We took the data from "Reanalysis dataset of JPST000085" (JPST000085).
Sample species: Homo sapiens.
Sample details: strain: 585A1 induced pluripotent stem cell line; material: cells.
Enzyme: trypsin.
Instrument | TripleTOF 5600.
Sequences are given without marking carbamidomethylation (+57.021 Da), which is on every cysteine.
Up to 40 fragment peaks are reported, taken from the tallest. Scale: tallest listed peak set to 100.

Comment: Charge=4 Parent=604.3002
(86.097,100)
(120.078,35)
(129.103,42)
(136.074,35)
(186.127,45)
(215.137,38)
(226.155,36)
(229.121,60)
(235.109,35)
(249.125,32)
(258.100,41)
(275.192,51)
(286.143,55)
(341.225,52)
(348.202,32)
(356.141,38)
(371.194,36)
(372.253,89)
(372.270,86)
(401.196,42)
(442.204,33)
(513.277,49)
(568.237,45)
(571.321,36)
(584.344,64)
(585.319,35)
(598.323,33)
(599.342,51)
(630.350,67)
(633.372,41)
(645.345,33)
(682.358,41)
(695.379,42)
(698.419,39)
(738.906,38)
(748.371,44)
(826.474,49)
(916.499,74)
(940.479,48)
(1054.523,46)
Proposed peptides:
  VWDIAYLQEIEDPEEPDPKK	tentative, 60%
Peak labels: 86.097 = imm(L/I); 129.103 = y1-H2O; 136.074 = imm(Y); 371.194 = internal LQE; 372.253 = y3; 584.344 = y5; 695.379 = y6-H2O; 748.371 = b6; 1054.523 = y9